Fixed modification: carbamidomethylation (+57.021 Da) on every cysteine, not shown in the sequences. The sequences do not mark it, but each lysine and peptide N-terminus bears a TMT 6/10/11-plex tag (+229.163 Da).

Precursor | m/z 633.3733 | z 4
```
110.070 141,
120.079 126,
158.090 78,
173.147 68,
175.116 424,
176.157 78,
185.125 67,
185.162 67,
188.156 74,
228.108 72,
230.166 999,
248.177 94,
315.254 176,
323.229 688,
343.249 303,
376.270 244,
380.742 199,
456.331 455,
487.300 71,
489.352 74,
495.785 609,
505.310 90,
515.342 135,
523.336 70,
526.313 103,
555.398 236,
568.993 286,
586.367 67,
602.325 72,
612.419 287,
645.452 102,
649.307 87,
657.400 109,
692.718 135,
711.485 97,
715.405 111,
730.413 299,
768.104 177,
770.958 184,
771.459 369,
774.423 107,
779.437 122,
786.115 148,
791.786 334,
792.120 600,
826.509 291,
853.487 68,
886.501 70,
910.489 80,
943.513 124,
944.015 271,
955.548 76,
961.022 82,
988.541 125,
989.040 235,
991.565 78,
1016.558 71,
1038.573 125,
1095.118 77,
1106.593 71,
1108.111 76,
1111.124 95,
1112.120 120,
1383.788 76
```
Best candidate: LLVGVDEKLN(deam)TEDIKR
Reliability: high, 98%
Molecular formula: C104[13C]12H199N24[15N]3O34
Monoisotopic mass: 2529.4986 Da
Cleavages seen: 11 of 15
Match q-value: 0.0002
Protein: ATP-citrate synthase (Acly, Q91V92)
Residues: 152-167
Neutral mass: 2529.464 Da
Order not fixed by the main ion series: K8-N10, T11-E12, I14-K15
Assignments:
mz,ion
158.09,y1-NH3
175.12,y1
230.17,whole tag
315.25,a1
323.23,y3^2
343.25,b1
380.74,y4^2
456.33,b2
487.30,internal EK
495.79,y6^2
515.34,y2-NH3
555.40,b3
568.99,y10^3
586.37,internal KLN(deam)
602.33,internal DEK
612.42,b4
645.45,y3
711.49,b5
715.41,internal DEKL
770.96,b10^2
826.51,b6
910.49,y11^2
943.51,b13^2
944.02,b13^2 iso1
955.55,b7
988.54,y13^2
989.04,y13^2 iso1

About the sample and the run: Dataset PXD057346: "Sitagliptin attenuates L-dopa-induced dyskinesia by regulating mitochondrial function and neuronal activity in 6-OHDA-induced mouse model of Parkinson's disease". The sample material stems from Mus musculus. Recorded for this sample: run type: fraction series; material: striatum; mixed conditions: vehicle + L-dopa and sitagliptin + L-dopa; fraction: fraction 05. enzyme=trypsin. Fragment spectra were generated by HCD and measured on Orbitrap Exploris 240.